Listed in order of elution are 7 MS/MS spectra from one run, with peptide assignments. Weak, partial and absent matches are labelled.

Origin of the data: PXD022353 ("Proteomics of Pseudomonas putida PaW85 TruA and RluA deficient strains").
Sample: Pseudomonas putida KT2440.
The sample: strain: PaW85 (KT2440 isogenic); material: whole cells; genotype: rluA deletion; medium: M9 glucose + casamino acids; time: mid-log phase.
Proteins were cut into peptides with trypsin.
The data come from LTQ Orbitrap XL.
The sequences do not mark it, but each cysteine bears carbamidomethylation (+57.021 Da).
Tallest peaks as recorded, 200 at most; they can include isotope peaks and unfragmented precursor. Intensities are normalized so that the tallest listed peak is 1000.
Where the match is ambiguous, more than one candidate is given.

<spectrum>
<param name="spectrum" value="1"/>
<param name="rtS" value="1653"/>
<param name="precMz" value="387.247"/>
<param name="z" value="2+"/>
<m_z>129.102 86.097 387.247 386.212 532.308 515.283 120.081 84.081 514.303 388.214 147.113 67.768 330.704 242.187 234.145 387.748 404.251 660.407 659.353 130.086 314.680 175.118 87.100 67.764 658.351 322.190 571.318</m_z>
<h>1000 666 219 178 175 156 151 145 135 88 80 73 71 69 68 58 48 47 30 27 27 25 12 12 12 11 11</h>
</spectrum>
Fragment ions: {"129.102": "y1-H2O", "86.097": "immonium L/I", "387.247": "precursor++", "532.308": "y5", "515.283": "y5-NH3", "84.081": "immonium K-NH3", "514.303": "y5-H2O", "147.113": "y1", "330.704": "y6++", "242.187": "b2", "234.145": "y2", "387.748": "precursor++ M+1", "404.251": "y4", "660.407": "y6", "130.086": "y1-NH3", "87.100": "immonium L/I M+1", "322.190": "y6-NH3++"}
ID: LKQGLSK, fairly high, 90%
Calculated monoisotopic mass: 772.4807 Da | Bonds covered: 5 of 6 | Precursor neutral mass: 772.479 Da | Stretches of unproven order: G4-L5

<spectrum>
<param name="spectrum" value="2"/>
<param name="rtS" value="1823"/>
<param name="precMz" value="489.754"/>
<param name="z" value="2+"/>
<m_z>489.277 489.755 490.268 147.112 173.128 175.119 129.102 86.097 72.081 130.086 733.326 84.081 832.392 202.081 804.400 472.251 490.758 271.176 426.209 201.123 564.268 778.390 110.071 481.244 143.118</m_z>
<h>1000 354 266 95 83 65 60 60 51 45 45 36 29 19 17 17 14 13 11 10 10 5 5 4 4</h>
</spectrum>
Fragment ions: {"489.755": "precursor++", "147.112": "y1", "173.128": "a2", "129.102": "y1-H2O", "86.097": "immonium L/I", "72.081": "immonium V", "130.086": "y1-NH3", "733.326": "b6", "84.081": "immonium K-NH3", "832.392": "b7", "804.400": "a7", "472.251": "b4", "201.123": "b2", "778.390": "y6", "481.244": "precursor-NH3++"}
ID: SIDRCTVK, medium, 75% or none of these, very low, 25%
Precursor neutral mass: 977.493 Da

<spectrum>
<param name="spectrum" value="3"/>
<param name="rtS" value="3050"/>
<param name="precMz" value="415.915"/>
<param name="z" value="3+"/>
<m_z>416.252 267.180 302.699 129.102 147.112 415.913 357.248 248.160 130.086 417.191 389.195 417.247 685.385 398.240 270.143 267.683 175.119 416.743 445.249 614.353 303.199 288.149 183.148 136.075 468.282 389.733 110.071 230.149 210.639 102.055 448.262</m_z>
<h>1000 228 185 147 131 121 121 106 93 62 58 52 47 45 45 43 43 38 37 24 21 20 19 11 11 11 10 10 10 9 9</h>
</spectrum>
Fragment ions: {"129.102": "y1-H2O", "147.112": "y1", "415.913": "precursor+++", "357.248": "y3", "130.086": "y1-NH3", "685.385": "y6", "445.249": "b7++", "614.353": "y5", "136.075": "immonium Y", "468.282": "y4-NH3", "102.055": "immonium E", "448.262": "b3"}
ID: RKYLAEQPLK, fairly high, 95%
Calculated monoisotopic mass: 1244.7241 Da | Bonds covered: 5 of 9 | Precursor neutral mass: 1244.723 Da | Stretches of unproven order: R1-Y3, E6-Q7, P8-L9

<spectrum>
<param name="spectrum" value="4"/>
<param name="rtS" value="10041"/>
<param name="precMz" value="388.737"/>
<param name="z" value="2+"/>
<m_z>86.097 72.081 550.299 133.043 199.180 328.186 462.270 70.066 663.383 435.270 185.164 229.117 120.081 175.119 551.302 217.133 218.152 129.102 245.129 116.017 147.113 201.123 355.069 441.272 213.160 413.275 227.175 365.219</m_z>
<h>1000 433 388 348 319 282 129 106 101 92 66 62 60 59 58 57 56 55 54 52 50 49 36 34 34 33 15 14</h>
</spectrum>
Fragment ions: {"86.097": "immonium L/I", "462.270": "b4", "70.066": "immonium P", "218.152": "y2", "129.102": "y1-H2O", "147.113": "y1", "201.123": "y2-NH3"}
ID: KYGIPAK, very low, 35% or none of these, medium, 65%
Precursor neutral mass: 775.459 Da

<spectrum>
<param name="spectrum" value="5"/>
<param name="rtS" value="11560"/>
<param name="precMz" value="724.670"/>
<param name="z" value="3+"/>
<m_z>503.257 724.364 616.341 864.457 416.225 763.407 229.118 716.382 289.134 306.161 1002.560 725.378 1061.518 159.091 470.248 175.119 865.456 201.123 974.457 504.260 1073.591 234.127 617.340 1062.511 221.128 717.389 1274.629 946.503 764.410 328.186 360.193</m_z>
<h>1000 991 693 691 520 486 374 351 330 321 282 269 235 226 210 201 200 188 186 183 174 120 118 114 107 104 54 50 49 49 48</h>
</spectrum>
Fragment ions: {"716.382": "y6", "306.161": "a2", "1061.518": "y9", "159.091": "immonium W", "470.248": "y4", "175.119": "y1", "717.389": "y6 M+1", "1274.629": "y11", "946.503": "y8"}
ID: WFYDTNANVDMVFVHSAR, fairly high, 90%
Calculated monoisotopic mass: 2170.9895 Da | Bonds covered: 6 of 17 | Precursor neutral mass: 2170.988 Da | Stretches of unproven order: W1-A7, N8-V9, M11-V12, F13-V14, H15-A17

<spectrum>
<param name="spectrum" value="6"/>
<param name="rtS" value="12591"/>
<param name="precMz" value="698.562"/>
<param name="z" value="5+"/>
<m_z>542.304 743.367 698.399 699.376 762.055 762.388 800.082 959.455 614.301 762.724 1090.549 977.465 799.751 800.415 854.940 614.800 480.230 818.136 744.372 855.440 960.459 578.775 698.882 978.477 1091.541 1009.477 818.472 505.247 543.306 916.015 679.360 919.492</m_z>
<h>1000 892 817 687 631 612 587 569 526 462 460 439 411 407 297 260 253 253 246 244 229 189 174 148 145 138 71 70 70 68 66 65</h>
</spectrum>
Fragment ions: {"542.304": "y6", "743.367": "b7", "762.055": "y22+++", "762.388": "y22+++ M+1", "800.082": "y23+++ M+1", "959.455": "b18-NH3++", "614.301": "y12++", "762.724": "y22+++ M+2", "799.751": "y23+++", "800.415": "y23+++ M+2", "854.940": "y17++", "614.800": "y12++ M+1", "744.372": "b7 M+1", "855.440": "y17++ M+1", "578.775": "y11++", "1009.477": "y10", "505.247": "y10++", "543.306": "y6 M+1", "679.360": "y7"}
ID: RAVEGTEYSVLNDAFKGPTLIAFSNEHPGAAAR, fairly high, 90%
Calculated monoisotopic mass: 3487.7484 Da | Bonds covered: 9 of 32 | Precursor neutral mass: 3487.774 Da | Stretches of unproven order: R1-E7, Y8-V10, N12-K16, G17-I21, S24-E26, P28-R33

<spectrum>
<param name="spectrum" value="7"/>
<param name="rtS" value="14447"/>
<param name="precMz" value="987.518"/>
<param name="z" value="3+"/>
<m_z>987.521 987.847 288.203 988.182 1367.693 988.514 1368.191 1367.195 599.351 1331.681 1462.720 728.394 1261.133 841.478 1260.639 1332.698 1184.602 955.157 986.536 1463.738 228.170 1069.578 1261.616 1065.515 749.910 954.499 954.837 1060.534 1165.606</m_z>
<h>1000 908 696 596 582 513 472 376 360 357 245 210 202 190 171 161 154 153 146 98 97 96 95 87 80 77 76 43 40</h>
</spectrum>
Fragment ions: {"987.521": "precursor+++", "987.847": "precursor+++ M+1", "288.203": "y2", "988.182": "precursor+++ M+2", "1367.693": "y24++ M+1", "988.514": "precursor+++ M+3", "1368.191": "y24++ M+2", "1367.195": "y24++", "599.351": "y5", "1331.681": "y11", "1462.720": "y12", "728.394": "y6", "1261.133": "y21++ M+1", "841.478": "y7", "1260.639": "y21++", "1184.602": "y10", "228.170": "b2", "1069.578": "y9", "749.910": "b14++", "954.499": "y25+++", "954.837": "y25+++ M+1", "1060.534": "b19++"}
ID: VKGGVTTVLITEYHMFDEVIEPVDLR, fairly high, 85% or none of these, very low, 15%
Calculated monoisotopic mass: 2959.5365 Da | Bonds covered: 11 of 25 | Precursor neutral mass: 2959.532 Da | Stretches of unproven order: G3-V5, T6-H14, E18-V19, P22-D24, L25-R26